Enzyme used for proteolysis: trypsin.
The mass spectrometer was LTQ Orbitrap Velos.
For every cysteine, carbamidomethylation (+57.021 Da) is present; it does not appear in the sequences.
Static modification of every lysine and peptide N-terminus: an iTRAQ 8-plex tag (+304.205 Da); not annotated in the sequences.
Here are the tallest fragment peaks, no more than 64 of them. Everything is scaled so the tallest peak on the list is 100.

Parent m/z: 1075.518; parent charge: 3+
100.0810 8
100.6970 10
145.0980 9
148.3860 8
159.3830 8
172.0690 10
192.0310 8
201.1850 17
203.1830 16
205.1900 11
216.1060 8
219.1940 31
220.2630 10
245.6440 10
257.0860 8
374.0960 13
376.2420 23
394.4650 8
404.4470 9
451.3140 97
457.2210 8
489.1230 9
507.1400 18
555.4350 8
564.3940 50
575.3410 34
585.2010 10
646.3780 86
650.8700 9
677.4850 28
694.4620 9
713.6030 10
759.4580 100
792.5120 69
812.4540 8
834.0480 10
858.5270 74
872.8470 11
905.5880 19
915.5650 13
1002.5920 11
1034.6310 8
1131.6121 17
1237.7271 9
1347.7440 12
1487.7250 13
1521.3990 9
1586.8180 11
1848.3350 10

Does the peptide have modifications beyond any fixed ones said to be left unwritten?
Yes, it carries phosphorylation on S12 and oxidation on M17.

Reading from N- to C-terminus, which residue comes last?
K, lysine.

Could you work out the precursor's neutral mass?
By the relation M = (m/z − 1.00728) × 3, M is 3223.532 Da.

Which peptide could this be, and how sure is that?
{"AAQAIVGSEDGS(ph)DVEDM(ox)DEIDLLK": 0.95}

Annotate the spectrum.
451.3140: y(1) +K
564.3940: y(2) +L
677.4850: y(3) +L
792.5120: y(4) +D
905.5880: y(5) +I
1034.6310: y(6) +E
376.2420: b(1) +A
575.3410: b(3) +AQ
646.3780: b(4) +A
759.4580: b(5) +I
858.5270: b(6) +V
915.5650: b(7) +G
1002.5920: b(8) +S
1131.6121: b(9) +E
1487.7250: b(13)-H3PO4

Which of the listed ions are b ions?
b1, b3, b4, b5, b6, b7, b8 and b9.

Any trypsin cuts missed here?
Count: 0.

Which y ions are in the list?
y1, y2, y3, y4, y5 and y6.